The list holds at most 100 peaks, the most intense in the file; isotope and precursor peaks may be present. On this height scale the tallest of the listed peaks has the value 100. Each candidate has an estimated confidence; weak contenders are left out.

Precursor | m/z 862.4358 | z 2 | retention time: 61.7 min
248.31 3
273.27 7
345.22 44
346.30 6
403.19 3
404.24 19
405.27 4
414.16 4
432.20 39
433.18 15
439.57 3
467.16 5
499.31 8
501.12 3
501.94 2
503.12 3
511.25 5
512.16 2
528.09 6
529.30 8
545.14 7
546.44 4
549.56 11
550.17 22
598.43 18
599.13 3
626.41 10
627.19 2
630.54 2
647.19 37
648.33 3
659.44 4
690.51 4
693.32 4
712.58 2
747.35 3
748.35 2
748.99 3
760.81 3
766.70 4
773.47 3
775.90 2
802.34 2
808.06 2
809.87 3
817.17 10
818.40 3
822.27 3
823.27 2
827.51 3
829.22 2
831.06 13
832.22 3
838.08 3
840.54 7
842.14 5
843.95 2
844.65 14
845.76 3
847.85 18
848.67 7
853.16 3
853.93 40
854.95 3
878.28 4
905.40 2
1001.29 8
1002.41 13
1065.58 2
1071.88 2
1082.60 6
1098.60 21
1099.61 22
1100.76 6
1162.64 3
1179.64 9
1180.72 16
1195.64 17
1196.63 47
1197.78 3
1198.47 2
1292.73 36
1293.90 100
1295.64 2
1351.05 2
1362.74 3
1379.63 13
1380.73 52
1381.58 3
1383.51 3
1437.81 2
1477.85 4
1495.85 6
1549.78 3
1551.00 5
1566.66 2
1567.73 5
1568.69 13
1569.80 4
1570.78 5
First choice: (tmt)-DSPPPPGSTNPC(cam)LR (0.99)
Modifications: a TMT 6/10/11-plex tag on the N-terminus and carbamidomethylation on C12
Theoretical neutral mass: 1722.8562 Da
Explained intensity: 39%
Bond coverage: 7 of 13
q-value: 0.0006
Source protein: Uncharacterized protein (PAPYR_7806, A0ABQ8UC66)
Organism: Paratrimastix pyriformis
Observed mass: 1722.857 Da
Fragment matches:
| m/z | ion |
|---|---|
| 659.44 | y5 |
| 1098.60 | y10 |
| 550.17 | y10^2 |
| 1195.64 | y11 |
| 1292.73 | y12 |
| 647.19 | y12^2 |
| 1379.63 | y13 |
| 690.51 | y13^2 |
| 345.22 | b1 |
| 432.20 | b2 |
| 529.30 | b3 |
| 626.41 | b4 |
| 1065.58 | b9 |
| 1179.64 | b10 |
| 1549.78 | b13 |
| 1362.74 | y13-NH3 |
| 511.25 | b3-H2O |
| 1162.64 | b10-NH3 |
| 404.24 | a2 |
| 598.43 | a4 or y11^2 |
| 853.93 | precursor-H2O^2 |
| 433.18 | b2 isotope |

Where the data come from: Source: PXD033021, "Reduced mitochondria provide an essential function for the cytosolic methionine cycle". Species: Paratrimastix pyriformis. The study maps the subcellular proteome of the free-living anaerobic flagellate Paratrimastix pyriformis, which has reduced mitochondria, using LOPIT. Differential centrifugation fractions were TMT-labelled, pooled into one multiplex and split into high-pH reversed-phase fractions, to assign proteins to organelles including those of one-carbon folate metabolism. Sample details: material: cells; tmt channels: differential centrifugation subcellular fractions (LOPIT). Cleavage enzyme: trypsin. Mass spectrometer: Orbitrap Fusion. Fragmentation method: CID. Low-resolution MS/MS; allow 0.5 m/z on fragment masses.